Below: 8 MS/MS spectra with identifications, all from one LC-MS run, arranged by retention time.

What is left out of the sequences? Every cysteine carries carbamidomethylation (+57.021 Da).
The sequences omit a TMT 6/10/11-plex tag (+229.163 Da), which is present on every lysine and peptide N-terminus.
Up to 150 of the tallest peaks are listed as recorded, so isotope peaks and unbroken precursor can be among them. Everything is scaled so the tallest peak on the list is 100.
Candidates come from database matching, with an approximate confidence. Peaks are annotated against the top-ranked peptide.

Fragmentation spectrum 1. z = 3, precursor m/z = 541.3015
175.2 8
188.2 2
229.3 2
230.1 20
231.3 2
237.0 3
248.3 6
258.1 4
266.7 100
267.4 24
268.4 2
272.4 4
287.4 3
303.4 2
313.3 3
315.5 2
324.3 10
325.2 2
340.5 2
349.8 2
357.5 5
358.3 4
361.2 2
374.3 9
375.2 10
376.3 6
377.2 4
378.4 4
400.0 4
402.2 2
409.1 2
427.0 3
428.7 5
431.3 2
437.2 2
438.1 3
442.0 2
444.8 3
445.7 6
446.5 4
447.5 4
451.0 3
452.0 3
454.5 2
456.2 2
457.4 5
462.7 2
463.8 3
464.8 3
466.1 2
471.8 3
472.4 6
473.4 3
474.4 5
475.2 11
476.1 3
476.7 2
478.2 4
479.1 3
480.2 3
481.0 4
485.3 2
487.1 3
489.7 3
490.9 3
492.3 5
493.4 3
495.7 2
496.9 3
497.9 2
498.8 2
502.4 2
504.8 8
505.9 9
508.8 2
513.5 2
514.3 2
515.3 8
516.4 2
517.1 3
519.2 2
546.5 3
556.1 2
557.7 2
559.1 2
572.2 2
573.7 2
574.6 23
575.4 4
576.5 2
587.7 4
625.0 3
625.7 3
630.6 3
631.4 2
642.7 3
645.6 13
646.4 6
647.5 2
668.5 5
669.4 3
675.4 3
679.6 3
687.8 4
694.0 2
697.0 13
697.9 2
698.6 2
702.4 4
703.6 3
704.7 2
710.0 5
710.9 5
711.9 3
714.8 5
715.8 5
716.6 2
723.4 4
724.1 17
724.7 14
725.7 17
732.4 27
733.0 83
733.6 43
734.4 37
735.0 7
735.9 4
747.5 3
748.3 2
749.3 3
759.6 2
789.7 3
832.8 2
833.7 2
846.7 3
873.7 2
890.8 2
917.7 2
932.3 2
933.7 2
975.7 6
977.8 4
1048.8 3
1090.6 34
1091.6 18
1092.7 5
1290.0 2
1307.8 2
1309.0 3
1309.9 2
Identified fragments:
175.2,y1
266.7,y2²⁺
324.3,y3²⁺
287.4,b1
374.3,b2
475.2,b3
645.6,b5
732.4,b6
1090.6,b10
724.7,b11²⁺
515.3,y2-NH3
574.6,y9²⁺ or b4
476.1,b3 13C
516.4,y2-NH3 13C
646.4,b5 13C
1091.6,b10 13C
Possible sequences:
  GSTVASGGEDKR (99%)
Mods: only the fixed ones
Bonds covered: 8 of 11
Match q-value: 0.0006
Precursor neutral mass: 1620.883 Da

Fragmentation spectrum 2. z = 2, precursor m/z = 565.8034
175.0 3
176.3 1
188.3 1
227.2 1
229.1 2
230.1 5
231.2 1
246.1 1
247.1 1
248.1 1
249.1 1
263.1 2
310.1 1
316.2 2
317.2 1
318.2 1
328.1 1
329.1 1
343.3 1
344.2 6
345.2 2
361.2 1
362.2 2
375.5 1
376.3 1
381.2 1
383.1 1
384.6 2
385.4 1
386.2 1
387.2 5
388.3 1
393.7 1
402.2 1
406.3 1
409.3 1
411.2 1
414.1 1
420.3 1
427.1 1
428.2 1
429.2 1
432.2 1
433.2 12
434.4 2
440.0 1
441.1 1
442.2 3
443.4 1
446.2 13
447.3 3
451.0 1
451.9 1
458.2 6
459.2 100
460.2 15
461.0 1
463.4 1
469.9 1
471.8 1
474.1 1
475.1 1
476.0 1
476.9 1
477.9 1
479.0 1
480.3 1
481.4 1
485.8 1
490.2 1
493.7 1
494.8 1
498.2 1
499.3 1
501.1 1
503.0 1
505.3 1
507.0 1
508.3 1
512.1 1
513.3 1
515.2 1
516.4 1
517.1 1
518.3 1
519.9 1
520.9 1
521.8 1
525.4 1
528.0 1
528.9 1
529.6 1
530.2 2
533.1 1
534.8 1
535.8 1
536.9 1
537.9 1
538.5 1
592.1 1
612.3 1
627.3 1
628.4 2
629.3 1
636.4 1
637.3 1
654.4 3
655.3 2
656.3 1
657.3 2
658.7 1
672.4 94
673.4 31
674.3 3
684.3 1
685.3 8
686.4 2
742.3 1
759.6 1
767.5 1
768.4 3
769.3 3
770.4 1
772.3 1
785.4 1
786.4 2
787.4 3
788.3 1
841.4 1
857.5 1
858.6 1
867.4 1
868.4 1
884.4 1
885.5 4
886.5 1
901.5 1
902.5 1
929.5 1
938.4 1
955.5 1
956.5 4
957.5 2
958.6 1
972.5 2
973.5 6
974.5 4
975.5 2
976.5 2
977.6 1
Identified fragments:
175.0,y1
446.2,y4
672.4,y6
787.4,y7
344.2,b1
459.2,b2
685.3,b4
786.4,b5
885.5,b6
956.5,b7
654.4,y6-H2O
442.2,b2-NH3
768.4,b5-H2O
447.3,y4 13C
460.2,b2 13C
673.4,y6 13C
686.4,b4 13C
788.3,y7 13C
886.5,b6 13C
957.5,b7 13C
Possible sequences:
  NDPETVAR (99%)
Mods: only the fixed ones
Bonds covered: 6 of 7
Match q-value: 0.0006
Precursor neutral mass: 1129.592 Da

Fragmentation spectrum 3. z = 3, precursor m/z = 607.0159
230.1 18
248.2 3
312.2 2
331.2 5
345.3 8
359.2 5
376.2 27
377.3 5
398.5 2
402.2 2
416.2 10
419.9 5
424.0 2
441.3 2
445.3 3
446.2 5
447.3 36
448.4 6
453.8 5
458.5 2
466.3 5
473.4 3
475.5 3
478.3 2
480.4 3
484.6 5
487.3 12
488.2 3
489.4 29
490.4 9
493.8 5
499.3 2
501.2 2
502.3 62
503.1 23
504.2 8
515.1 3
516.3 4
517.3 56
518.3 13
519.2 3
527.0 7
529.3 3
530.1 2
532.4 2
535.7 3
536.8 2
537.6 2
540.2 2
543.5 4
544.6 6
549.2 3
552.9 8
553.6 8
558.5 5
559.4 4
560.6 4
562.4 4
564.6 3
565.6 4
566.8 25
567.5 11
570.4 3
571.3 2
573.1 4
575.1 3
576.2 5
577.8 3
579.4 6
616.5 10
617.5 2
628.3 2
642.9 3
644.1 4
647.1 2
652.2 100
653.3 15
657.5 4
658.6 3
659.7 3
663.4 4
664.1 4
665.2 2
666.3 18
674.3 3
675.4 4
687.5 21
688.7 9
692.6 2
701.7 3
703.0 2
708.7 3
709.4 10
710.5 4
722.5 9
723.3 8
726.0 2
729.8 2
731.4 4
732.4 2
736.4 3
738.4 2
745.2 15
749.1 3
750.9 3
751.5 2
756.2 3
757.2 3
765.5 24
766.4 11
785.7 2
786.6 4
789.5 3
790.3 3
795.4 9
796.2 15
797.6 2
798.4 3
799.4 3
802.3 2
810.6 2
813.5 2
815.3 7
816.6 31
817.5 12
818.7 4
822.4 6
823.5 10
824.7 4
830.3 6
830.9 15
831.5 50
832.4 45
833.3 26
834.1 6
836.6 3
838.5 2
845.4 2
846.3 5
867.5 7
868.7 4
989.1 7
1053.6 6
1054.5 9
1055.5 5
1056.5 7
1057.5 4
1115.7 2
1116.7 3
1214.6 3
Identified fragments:
376.2,y1
489.4,y2
687.5,y4
816.6,y5
652.2,y10²⁺
709.4,y11²⁺
745.2,y12²⁺
331.2,b1
402.2,b2
517.3,b3
675.4,b5
831.5,b6
416.2,b6²⁺
502.3,b8²⁺
566.8,b9²⁺
722.5,b12²⁺
616.5,y9²⁺ or b10²⁺
377.3,y1 13C
490.4,y2 13C
518.3,b3 13C
817.5,y5 13C
Possible sequences:
  TADASRGDEVVLK (99%)
Mods: only the fixed ones
Bonds covered: 9 of 12
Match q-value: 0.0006
Precursor neutral mass: 1818.026 Da

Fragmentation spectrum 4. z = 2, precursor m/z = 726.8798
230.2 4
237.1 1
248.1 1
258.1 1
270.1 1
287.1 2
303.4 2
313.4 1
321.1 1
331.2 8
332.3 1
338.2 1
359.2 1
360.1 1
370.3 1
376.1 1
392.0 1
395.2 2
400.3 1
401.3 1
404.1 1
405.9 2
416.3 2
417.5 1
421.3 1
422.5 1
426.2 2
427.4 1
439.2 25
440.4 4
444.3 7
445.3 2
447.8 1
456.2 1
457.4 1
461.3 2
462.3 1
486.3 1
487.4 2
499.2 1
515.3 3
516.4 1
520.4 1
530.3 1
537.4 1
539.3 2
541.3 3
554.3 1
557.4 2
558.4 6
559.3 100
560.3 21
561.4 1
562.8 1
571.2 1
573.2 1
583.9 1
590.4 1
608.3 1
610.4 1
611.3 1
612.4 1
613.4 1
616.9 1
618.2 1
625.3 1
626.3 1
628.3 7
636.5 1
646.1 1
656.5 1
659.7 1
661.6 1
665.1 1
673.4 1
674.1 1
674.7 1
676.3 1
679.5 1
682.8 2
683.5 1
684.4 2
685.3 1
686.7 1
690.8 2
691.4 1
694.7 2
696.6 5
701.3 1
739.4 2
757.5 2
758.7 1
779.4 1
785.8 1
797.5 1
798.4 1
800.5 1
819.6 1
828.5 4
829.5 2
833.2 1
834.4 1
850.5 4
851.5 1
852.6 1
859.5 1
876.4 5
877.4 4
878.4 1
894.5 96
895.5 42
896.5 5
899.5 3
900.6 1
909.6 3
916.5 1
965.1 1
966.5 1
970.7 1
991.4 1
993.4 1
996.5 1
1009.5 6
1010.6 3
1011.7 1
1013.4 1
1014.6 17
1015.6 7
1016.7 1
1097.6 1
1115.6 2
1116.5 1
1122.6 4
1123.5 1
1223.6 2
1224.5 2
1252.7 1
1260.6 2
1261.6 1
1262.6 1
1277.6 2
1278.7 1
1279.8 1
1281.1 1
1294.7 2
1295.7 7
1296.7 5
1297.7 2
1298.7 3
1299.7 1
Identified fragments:
439.2,y3
894.5,y8
1009.5,y9
1122.6,y10
331.2,b1
444.3,b2
559.3,b3
757.5,b5
828.5,b6
899.5,b7
1014.6,b8
876.4,y8-H2O
541.3,b3-H2O
739.4,b5-H2O
628.3,a4
440.4,y3 13C
445.3,b2 13C
560.3,b3 13C
758.7,b5 13C
829.5,b6 13C
895.5,y8 13C
900.6,b7 13C
1010.6,y9 13C
1015.6,b8 13C
1123.5,y10 13C
Possible sequences:
  TIDPTAADTYR (99%)
Mods: only the fixed ones
Bonds covered: 7 of 10
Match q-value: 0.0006
Precursor neutral mass: 1451.745 Da

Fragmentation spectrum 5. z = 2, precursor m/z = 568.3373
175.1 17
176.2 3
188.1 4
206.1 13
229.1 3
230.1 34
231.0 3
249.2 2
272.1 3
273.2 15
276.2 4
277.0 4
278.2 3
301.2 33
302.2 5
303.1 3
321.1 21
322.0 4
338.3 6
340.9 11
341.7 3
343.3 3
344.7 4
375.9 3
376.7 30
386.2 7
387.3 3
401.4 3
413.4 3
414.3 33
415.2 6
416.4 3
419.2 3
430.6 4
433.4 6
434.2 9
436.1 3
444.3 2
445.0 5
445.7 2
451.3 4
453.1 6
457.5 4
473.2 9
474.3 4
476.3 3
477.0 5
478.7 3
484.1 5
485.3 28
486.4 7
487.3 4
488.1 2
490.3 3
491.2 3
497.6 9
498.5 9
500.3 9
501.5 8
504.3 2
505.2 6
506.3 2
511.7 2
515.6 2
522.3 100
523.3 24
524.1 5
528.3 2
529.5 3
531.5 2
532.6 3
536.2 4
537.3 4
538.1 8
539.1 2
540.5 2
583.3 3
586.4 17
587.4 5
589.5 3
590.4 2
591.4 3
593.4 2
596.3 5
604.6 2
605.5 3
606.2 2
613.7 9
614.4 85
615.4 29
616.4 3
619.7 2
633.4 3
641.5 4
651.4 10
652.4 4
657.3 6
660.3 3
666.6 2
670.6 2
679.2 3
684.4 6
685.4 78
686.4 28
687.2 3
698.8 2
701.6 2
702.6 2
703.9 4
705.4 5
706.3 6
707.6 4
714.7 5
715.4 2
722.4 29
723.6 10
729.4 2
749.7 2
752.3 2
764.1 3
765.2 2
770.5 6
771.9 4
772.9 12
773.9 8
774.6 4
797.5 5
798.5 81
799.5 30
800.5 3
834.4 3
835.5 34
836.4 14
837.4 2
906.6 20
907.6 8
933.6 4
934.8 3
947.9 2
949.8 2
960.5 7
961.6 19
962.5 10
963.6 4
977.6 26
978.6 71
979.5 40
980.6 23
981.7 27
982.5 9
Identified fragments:
175.1,y1
451.3,y3
522.3,y4
651.4,y5
722.4,y6
835.5,y7
301.2,b1
414.3,b2
485.3,b3
614.4,b4
685.4,b5
798.5,b6
961.6,b7
321.1,y2-NH3
434.2,y3-NH3
705.4,y6-NH3
273.2,a1
586.4,a4
415.2,b2 13C
486.4,b3 13C
523.3,y4 13C
615.4,b4 13C
652.4,y5 13C
686.4,b5 13C
723.6,y6 13C
799.5,b6 13C
836.4,y7 13C
962.5,b7 13C
Possible sequences:
  ALAEALYR (99%)
Mods: only the fixed ones
Bonds covered: 7 of 7
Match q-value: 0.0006
Precursor neutral mass: 1134.660 Da

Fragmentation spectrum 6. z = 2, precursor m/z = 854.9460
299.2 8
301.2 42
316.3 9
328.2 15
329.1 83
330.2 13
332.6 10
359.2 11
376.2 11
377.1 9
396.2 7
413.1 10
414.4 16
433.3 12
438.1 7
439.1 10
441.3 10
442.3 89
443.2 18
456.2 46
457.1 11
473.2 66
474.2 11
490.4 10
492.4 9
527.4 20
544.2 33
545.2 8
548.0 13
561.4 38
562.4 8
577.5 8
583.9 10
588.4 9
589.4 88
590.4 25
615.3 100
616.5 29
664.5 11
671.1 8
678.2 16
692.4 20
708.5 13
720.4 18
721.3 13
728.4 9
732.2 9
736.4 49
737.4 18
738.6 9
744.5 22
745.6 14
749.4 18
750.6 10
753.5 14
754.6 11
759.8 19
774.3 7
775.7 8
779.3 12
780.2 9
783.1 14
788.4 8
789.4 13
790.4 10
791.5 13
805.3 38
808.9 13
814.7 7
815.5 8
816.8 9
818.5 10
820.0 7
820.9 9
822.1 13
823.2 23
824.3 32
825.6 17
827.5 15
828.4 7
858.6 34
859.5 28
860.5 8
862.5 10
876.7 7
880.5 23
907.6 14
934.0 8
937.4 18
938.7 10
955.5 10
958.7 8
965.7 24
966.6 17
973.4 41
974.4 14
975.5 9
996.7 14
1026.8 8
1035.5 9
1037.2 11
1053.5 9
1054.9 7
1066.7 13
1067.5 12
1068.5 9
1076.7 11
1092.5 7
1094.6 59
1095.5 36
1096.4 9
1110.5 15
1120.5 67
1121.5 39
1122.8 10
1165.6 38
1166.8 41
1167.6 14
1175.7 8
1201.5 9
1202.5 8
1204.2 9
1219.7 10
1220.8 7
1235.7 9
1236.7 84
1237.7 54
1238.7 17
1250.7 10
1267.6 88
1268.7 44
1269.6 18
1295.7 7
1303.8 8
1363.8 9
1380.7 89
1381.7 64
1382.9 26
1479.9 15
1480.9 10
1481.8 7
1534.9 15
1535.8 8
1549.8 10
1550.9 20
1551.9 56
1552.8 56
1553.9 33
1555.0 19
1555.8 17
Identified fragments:
376.2,y3
473.2,y4
544.2,y5
615.3,y6
744.5,y7
858.6,y8
973.4,y9
1120.5,y10
1267.6,y11
1380.7,y12
329.1,b1
442.3,b2
589.4,b3
736.4,b4
1094.6,b7
1165.6,b8
1236.7,b9
359.2,y3-NH3
301.2,a1
414.4,a2
561.4,a3
708.5,a4
443.2,b2 13C
474.2,y4 13C
545.2,y5 13C
590.4,b3 13C
616.5,y6 13C
737.4,b4 13C
745.6,y7 13C
974.4,y9 13C
1095.5,b7 13C
1121.5,y10 13C
1237.7,b9 13C
1268.7,y11 13C
1381.7,y12 13C
Possible sequences:
  VLFFDNEAAPNSR (99%)
Mods: only the fixed ones
Bonds covered: 10 of 12
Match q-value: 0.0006
Precursor neutral mass: 1707.877 Da

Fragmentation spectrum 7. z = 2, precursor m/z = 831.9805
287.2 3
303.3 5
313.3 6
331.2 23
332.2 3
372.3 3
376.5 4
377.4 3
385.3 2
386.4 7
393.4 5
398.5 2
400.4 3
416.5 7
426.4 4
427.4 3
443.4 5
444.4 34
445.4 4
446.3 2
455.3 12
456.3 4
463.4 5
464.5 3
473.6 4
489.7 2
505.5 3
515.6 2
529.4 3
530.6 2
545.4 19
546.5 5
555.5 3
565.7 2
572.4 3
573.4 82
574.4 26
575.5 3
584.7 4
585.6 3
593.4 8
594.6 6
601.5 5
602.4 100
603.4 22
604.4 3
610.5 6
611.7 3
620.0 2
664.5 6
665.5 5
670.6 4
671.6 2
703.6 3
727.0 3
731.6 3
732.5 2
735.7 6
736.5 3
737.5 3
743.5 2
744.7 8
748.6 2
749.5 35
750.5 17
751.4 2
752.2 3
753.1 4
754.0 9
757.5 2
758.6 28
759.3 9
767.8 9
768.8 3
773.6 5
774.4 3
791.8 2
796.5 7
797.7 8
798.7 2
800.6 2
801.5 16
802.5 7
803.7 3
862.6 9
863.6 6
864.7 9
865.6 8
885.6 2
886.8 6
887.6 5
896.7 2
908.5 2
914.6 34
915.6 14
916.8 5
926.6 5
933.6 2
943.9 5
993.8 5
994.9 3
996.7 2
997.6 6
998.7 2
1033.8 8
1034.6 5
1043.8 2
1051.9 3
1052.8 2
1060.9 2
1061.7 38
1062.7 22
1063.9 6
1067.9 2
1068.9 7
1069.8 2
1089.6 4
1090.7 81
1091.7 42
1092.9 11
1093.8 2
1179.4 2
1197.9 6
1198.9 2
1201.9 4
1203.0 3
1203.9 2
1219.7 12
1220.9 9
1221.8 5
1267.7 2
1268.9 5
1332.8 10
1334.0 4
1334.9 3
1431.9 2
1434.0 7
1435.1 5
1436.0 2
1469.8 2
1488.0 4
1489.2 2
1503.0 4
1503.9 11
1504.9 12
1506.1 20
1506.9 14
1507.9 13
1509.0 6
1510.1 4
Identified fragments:
505.5,y2
602.4,y3
749.5,y4
862.6,y5
1090.7,y7
1219.7,y8
1332.8,y9
331.2,b1
444.4,b2
573.4,b3
670.6,b4
801.5,b5
914.6,b6
1061.7,b7
758.6,b9²⁺
426.4,b2-H2O
303.3,a1
545.4,a3
1488.0,a9
445.4,b2 13C
574.4,b3 13C
603.4,y3 13C
671.6,b4 13C
750.5,y4 13C
802.5,b5 13C
863.6,y5 13C
915.6,b6 13C
1062.7,b7 13C
1091.7,y7 13C
1220.9,y8 13C
1334.0,y9 13C
Possible sequences:
  TIEPMLFPKE (99%)
Mods: only the fixed ones
Bonds covered: 9 of 9
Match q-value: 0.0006
Precursor neutral mass: 1661.946 Da

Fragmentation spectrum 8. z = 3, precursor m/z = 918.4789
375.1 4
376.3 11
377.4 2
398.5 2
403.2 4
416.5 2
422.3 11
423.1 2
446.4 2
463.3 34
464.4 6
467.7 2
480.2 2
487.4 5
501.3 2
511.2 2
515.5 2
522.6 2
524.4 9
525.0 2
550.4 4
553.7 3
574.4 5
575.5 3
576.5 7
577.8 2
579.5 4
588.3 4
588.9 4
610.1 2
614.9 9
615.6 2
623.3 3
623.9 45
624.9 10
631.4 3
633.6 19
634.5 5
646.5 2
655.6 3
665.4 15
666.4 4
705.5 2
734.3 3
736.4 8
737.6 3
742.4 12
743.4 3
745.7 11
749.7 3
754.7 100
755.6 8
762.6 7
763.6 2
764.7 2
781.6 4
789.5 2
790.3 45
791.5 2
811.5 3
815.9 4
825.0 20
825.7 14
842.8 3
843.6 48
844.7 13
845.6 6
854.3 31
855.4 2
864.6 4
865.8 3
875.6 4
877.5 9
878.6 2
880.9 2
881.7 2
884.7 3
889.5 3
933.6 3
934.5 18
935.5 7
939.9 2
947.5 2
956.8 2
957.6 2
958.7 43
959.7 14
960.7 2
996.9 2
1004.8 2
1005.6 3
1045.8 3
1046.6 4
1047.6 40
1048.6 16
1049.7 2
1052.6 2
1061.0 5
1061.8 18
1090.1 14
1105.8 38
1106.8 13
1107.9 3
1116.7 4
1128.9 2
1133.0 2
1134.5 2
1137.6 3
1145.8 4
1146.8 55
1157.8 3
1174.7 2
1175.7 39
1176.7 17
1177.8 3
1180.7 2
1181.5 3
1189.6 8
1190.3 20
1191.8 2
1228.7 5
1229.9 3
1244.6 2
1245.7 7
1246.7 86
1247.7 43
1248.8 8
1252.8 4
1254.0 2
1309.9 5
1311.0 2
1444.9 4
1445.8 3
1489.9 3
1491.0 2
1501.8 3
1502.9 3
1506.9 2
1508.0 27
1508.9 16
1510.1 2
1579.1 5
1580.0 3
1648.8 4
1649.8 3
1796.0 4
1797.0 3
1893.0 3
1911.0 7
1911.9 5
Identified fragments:
376.3,y1
463.3,y2
576.5,y3
633.6,y4
843.6,y6
422.3,y6²⁺
958.7,y7
1105.8,y8
1252.8,y9
1309.9,y10
1508.0,y12
754.7,y12²⁺
1579.1,y13
790.3,y13²⁺
854.3,y14²⁺
487.4,b3
574.4,b4
631.4,b5
762.6,b6
877.5,b7
934.5,b8
1047.6,b9
524.4,b9²⁺
1175.7,b10
1246.7,b11
623.9,b11²⁺
1444.9,b13
1501.8,b14
1648.8,b15
825.0,b15²⁺
1796.0,b16
1911.0,b17
446.4,y2-NH3
745.7,y12-H2O²⁺
1228.7,b11-H2O
614.9,b11-H2O²⁺
742.4,b14-H2O²⁺
377.4,y1 13C
464.4,y2 13C
634.5,y4 13C
763.6,b6 13C
844.7,y6 13C
878.6,b7 13C
935.5,b8 13C
959.7,y7 13C
1048.6,b9 13C
1106.8,y8 13C
1176.7,b10 13C
1247.7,b11 13C
1311.0,y10 13C
1445.8,b13 13C
1508.9,y12 13C
1580.0,y13 13C
1649.8,b15 13C
1797.0,b16 13C
1911.9,b17 13C
Possible sequences:
  ADASGMDGIQAPTGFFDPLGLSK (99%)
Mods: only the fixed ones
Bonds covered: 18 of 22
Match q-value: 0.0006
Precursor neutral mass: 2752.415 Da

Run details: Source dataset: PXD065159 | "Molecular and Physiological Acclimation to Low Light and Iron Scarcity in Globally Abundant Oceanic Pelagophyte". The specimen is from Pelagomonas calceolata. The study examines how the marine pelagophyte Pelagomonas calceolata acclimates to combined iron and light limitation. Cultures grown at high or low light and iron replete, deplete, or iron-resupplied were sampled at day and night for TMT-labelled proteomics, pooled into five TMT 10-plex sets with internal reference channels and fractionated by high-pH chromatography. The sample: strain: CCMP1756; material: cells; medium: Aquil synthetic seawater; mixed conditions: iron replete, deplete and resupply at high and low light, day and night, plus pooled reference; fraction: 4. Proteins were subjected to digestion with trypsin. Acquisition: CID on LTQ Orbitrap Velos. MS2 resolution: low (0.5 m/z tolerance).